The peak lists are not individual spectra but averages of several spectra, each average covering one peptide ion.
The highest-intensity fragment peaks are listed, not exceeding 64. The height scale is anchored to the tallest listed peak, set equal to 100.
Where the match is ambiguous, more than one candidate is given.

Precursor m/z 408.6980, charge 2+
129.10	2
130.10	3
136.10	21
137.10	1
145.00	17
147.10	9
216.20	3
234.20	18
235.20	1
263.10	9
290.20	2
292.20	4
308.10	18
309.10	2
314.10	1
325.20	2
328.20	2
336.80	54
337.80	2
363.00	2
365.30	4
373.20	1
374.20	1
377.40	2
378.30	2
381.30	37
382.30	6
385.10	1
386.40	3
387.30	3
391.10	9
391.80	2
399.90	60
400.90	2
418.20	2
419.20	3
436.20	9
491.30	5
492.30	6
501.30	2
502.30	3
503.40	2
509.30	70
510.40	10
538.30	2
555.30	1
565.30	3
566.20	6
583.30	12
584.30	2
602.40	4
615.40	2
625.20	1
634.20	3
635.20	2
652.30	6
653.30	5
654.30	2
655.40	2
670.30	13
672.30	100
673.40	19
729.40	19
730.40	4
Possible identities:
  SGYQFSK (prob. 99%)
Modifications: none
Theoretical neutral mass: 815.3814 Da
Matched intensity: 87%
Source protein: Vitellogenin-1 (VTG1, P87498)
Location: 623-629
Residues whose order the peaks leave open: none
Assignments:
  129.10 y1-H2O
  130.10 y1-NH3
  136.10 Imm-Y
  145.00 b2
  147.10 y1
  216.20 y2-H2O
  234.20 y2
  290.20 b3-H2O
  308.10 b3
  336.80 y5^2
  365.30 y6^2
  381.30 y3
  382.30 y3 isotope
  399.90 precursor-H2O^2
  419.20 b4-NH3
  436.20 b4
  491.30 y4-H2O
  492.30 y4-NH3
  509.30 y4
  510.40 y4 isotope
  565.30 b5-H2O
  566.20 b5-NH3
  583.30 b5
  584.30 b5 isotope
  652.30 b6-H2O
  655.40 y5-NH3
  670.30 b6
  672.30 y5
  673.40 y5 isotope
  729.40 y6
  730.40 y6 isotope

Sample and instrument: The material is from Gallus gallus. For these spectra the fragmentation method was CID. Fragments were measured at unit resolution, so match them within 0.5 m/z.